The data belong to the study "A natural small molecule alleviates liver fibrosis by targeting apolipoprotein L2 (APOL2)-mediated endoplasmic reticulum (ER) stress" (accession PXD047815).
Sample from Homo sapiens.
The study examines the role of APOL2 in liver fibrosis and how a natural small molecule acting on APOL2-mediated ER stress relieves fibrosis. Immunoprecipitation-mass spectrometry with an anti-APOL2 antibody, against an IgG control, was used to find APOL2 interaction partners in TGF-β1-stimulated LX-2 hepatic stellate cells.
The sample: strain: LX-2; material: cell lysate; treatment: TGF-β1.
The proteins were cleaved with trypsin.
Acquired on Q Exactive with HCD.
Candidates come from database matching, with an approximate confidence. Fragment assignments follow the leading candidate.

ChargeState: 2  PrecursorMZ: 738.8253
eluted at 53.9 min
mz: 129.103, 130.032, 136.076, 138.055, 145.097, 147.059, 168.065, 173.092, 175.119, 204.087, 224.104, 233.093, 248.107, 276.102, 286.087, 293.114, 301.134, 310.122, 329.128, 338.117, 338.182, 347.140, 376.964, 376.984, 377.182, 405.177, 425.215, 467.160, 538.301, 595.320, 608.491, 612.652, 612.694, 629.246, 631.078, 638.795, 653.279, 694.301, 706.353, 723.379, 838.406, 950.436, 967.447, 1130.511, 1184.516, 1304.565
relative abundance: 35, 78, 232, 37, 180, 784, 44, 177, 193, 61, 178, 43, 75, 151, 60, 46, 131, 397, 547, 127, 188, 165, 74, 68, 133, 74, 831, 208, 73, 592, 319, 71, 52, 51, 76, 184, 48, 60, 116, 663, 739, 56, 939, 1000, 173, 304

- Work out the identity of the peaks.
  175.12 → y1
338.18 → y2
425.22 → y3
538.30 → y4
595.32 → y5
723.38 → y6
838.41 → y7
967.45 → y8
1130.51 → y9
1304.57 → y10
173.09 → b2
347.14 → b3
706.35 → y6-NH3
694.30 → y11-H2O++
329.13 → b3-H2O
145.10 → a2
248.11 → int TC[Propionamide]-CO
276.10 → int TC[Propionamide]
293.11 → int YE
310.12 → int C[Propionamide]Y-CO
338.12 → int C[Propionamide]Y
467.16 → int C[Propionamide]YE
136.08 → imm Y

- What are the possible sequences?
  * ATC[Propionamide]YEDQGISYR, probability 99%